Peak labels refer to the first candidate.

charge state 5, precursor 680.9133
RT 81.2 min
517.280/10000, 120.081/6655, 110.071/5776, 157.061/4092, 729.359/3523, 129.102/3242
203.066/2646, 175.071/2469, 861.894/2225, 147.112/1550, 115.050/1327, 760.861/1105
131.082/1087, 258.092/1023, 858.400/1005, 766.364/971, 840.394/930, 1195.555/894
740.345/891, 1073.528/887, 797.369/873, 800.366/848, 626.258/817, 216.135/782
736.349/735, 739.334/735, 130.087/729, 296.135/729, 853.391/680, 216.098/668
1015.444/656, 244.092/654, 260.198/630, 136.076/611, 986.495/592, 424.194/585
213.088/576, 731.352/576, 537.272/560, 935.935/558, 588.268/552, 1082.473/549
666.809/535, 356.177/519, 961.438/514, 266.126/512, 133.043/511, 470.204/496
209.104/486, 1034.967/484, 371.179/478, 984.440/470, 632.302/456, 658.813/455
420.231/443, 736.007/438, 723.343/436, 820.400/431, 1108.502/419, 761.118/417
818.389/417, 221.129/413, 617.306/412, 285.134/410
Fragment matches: imm. H 110.071; imm. F 120.081; y1-H2O 129.102; y1-NH3 130.087; imm. C(cam) 133.043; y1 147.112; a2 175.071; b2 203.066; int AH 209.104; int PD 213.088; int SQ 216.098; int SK 216.135; int NE 244.092; int PC(cam) 258.092; y2 260.198; int HQ 266.126; int HF 285.134; int SAH 296.135; y6-H2O^2+ 356.177; y3 420.231; int SAHQ 424.194; y4 517.280; y9^2+ 537.272; b6 626.258; y5 632.302; y11^2+ 658.813; b12^2+ 666.809; y6 729.359; b13-H2O^2+ 731.352; y18^3+ 736.007; b7 739.334; b13^2+ 740.345; y13^2+ 766.364; b14^2+ 797.369; y7-H2O 840.394; b15-NH3^2+ 853.391; y7 858.400; b15^2+ 861.894; y16^2+ 961.438; y8 986.495; y17^2+ 1034.967; y9 1073.528; b10 1082.473; b11 1195.555
Proposed peptides:
#1 SDSAHQIDEVLHFNEFSQNESKEPDPC(cam)LK | 99%
Modified residues: carbamidomethylation on C27; Chemical formula: C145H218N40O53S; Monoisotopic mass: 3399.5314 Da; Error: -0.4 ppm; Bonds covered: 20 of 28; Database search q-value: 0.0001; Residues the ladder does not order: S1-D2, S3-Q6, D8-V10, S17-Q18, N19-E20

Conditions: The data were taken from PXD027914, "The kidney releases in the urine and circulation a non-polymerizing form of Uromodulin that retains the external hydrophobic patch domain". The sample originates from Homo sapiens. Sample details: material: urine; method: Orbitrap Exploris 480, FAIMS 3 compensation voltages, 180 min gradient. Proteolytic enzyme: trypsin. The spectra were recorded with HCD fragmentation.